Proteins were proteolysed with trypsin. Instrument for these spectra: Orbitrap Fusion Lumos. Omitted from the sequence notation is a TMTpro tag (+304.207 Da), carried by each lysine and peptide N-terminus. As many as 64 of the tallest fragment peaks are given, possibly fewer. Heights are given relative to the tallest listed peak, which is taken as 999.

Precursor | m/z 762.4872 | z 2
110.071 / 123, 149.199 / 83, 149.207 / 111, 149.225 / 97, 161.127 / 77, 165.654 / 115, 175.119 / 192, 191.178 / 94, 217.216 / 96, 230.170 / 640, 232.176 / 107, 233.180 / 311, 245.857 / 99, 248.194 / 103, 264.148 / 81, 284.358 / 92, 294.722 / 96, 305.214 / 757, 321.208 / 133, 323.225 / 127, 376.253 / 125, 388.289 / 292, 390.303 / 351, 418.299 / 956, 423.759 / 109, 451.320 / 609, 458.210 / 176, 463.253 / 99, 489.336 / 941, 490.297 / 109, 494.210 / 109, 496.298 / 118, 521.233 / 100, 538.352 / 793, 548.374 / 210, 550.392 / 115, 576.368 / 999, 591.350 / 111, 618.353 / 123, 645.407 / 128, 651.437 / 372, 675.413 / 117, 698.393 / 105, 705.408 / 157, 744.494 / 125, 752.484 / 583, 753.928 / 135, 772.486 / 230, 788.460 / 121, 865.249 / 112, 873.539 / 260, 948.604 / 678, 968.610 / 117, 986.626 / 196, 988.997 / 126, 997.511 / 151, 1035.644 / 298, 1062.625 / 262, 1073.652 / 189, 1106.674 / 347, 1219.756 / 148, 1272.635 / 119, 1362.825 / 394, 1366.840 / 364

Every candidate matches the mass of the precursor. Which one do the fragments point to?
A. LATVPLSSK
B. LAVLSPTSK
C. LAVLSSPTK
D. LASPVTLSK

Answer: D (LASPVTLSK). Counting the matched b and y ions gives 8 for A, 8 for B, 6 for C and 14 for D.

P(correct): 99%
Peak assignments: y1 (451.320), y2 (538.352), y3 (651.437), y4 (752.484), y6 (948.604), y7 (1035.644), y8 (1106.674), b1 (418.299), b2 (489.336), b3 (576.368), b5 (772.486), b6 (873.539), b7 (986.626), b8 (1073.652), b7-H2O (968.610), a1 (390.303), a3 (548.374), a5 (744.494), tag ion (305.214)